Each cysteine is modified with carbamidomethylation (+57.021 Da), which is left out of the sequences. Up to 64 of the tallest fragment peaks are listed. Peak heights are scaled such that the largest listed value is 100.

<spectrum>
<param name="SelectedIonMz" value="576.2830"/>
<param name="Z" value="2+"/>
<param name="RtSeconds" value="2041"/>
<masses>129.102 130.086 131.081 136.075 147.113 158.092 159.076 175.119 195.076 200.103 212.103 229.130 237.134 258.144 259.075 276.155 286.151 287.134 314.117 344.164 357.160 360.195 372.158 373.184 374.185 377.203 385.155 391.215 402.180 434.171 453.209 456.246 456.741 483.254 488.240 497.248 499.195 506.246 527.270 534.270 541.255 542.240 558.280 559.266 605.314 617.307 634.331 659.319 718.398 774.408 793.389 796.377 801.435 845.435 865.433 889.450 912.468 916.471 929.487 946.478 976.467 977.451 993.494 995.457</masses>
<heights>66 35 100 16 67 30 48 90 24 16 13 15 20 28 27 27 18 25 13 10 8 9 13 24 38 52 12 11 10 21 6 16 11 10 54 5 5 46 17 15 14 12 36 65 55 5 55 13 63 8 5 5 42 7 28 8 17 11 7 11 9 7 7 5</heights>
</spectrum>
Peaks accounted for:
ion	m/z
y1-H2O	129.102
y1-NH3	130.086
a2	131.081
y1	147.113
b2	159.076
int(AQ)	200.103
y2-H2O	258.144
y2	276.155
b3	287.134
int(M[Oxidation]IV)	360.195
y3	377.203
b4	434.171
b5-CH4SO	483.254
y4-H2O	488.240
y8^2+	497.248
y4	506.246
y5	605.314
y6	718.398
y7-CH4SO	801.435
y7	865.433
y8-CH4SO	929.487
y8-NH3	976.467
y8	993.494
Putative peptide: SAQM[Oxidation]IVETEK (99%)
Calculated monoisotopic mass: 1150.5540 Da
Error: -2.2 ppm
Backbone bonds with an ion: 8 of 9
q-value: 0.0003
Protein's organism: Homo sapiens

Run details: Organisms in this study: Homo sapiens and Mus musculus. Enzyme used for proteolysis: trypsin. Mass spectrometer: Orbitrap Exploris 480.